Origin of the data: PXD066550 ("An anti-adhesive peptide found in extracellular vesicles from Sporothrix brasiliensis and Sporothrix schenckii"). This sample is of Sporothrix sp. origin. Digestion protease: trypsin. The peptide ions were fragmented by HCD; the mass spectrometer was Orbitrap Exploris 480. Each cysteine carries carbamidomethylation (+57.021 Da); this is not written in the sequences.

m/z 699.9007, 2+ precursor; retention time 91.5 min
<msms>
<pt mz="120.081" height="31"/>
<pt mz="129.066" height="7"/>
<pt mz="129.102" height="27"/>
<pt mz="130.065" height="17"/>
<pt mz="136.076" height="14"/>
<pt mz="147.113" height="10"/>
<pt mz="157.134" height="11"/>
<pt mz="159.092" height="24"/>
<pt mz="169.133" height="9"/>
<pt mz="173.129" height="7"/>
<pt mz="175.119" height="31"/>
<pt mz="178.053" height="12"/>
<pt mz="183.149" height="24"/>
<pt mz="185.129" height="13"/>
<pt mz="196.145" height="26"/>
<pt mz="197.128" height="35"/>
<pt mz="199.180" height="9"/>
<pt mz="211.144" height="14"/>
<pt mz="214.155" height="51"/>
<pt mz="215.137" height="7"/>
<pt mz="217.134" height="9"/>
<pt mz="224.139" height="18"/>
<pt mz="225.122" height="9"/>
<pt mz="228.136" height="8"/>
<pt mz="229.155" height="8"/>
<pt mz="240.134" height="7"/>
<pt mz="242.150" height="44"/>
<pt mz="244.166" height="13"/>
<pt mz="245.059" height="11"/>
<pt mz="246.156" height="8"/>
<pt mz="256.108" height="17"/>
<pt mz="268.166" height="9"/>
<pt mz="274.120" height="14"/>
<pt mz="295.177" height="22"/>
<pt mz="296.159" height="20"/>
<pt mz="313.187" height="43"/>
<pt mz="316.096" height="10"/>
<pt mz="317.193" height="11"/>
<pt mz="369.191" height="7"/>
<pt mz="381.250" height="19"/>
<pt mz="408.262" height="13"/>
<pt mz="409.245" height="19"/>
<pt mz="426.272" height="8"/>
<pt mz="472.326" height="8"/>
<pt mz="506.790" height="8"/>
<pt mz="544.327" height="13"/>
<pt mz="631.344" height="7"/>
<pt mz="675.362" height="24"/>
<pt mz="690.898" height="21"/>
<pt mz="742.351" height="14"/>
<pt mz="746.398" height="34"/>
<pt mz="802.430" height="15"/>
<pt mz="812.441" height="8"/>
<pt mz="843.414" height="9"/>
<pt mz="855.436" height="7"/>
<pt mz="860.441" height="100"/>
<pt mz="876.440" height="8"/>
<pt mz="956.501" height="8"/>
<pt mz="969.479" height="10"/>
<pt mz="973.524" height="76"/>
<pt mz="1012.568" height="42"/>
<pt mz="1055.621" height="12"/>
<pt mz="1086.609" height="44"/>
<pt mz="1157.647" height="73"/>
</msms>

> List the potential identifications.
QLALLNAMNLAAR
Match probability: 99%
Alternatives: nothing close

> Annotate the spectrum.
y8 (860.441) | y9 (973.524) | y11 (1157.647) | a2 (214.155) | y10 (1086.609) | b2 (242.150) | b3 (313.187) | y7 (746.398) | y1 (175.119) | y6 (675.362) | b3-H2O (295.177) | precursor-H2O^2+ (690.898) | b3-NH3 (296.159) | b4-NH3 (409.245) | b2-H2O (224.139) | internal LA (185.129) | b4-H2O (408.262) | internal LA-CO (157.134) | y3 (317.193) | b2-NH3 (225.122) | y8-NH3 (843.414) | b4 (426.272) | y9-NH3 (956.501) | y2 (246.156) | internal LN (228.136)

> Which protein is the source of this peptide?
Coatomer subunit alpha (SEUCBS140593_002617, A0ABP0B881, Sporothrix eucalyptigena), residues 1106 to 1118 (not unique: other genes encoding it, 1).

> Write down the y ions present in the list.
y1, y2, y3, y6, y7, y8, y9, y10 and y11.

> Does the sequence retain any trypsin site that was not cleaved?
The peptide contains none.